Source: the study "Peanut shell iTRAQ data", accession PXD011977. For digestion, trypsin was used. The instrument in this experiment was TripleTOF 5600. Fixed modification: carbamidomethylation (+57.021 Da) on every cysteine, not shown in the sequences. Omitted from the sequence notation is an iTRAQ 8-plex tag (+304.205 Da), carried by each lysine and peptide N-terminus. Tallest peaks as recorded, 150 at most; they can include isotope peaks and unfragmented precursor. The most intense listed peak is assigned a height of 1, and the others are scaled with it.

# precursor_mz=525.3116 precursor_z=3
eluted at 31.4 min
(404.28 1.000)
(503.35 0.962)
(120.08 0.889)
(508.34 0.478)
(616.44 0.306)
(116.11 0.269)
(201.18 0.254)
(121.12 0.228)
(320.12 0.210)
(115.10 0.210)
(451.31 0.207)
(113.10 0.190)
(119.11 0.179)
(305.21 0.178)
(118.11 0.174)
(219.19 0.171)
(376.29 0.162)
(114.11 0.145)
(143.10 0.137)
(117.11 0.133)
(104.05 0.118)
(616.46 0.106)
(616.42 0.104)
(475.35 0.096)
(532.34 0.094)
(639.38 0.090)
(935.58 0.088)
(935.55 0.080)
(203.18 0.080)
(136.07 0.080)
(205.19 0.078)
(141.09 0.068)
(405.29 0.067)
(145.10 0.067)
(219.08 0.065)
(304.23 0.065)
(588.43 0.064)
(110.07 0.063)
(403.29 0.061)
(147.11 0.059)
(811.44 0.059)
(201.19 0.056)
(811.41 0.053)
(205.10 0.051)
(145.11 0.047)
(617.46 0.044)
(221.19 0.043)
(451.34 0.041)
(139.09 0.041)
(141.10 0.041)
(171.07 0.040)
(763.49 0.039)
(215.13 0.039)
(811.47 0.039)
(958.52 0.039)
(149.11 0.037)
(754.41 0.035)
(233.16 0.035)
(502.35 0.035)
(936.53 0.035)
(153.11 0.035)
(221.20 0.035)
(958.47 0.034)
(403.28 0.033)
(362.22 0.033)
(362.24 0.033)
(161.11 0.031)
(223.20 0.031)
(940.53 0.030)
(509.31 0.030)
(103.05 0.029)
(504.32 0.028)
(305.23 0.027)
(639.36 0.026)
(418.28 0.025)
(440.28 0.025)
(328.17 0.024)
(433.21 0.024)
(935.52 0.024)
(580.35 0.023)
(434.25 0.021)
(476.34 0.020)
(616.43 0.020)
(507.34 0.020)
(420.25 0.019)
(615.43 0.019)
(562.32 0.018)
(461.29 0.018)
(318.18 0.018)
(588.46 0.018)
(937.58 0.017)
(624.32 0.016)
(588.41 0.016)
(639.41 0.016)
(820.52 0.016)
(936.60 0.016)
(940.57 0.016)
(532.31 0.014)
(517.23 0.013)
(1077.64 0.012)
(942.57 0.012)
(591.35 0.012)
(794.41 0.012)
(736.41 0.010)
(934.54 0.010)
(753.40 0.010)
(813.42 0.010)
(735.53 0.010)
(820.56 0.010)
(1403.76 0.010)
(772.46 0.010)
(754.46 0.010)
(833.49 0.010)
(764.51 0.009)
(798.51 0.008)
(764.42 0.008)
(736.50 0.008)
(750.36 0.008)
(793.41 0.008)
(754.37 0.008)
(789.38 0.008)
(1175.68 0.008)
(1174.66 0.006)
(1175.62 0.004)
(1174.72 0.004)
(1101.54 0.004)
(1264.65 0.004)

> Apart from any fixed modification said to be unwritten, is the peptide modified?
No, there is none to report.

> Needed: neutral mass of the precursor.
Using (m/z − 1.00728) × 3, the mass is 1572.913 Da.

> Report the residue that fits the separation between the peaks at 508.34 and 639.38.
Here the gap is 131.04, a match for methionine (M) with its residue mass of 131.04.

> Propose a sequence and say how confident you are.
VVIFGDMGK, 0.99

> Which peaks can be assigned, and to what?
imm M at 104.05, reporter ion at 113.10, reporter ion at 114.11, reporter ion at 115.10, reporter ion at 116.11, reporter ion at 117.11, reporter ion at 118.11, reporter ion at 119.11, reporter ion at 121.12, FG internal at 205.10, tag ion at 305.21, IFG internal at 318.18, FGD internal at 320.12, a1 at 376.29, b1 at 404.28, IFGD internal at 433.21, y1 at 451.31, a2 at 475.35, b2 at 503.35, y2 at 508.34, a3 at 588.43, b3 at 616.43, y3 at 639.38, y4-H2O at 736.41, y4 at 754.41, b4 at 763.49, y5-H2O at 793.41, y5-NH3 at 794.41, y5 at 811.44, b5 at 820.52, b6 at 935.55

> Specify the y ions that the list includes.
y1, y2, y3, y4 and y5.

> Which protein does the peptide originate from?
Purple acid phosphatase (Ahy_A03g011025, A0A445DPC3), residues 292 to 300; number of other genes with the same peptide: 1.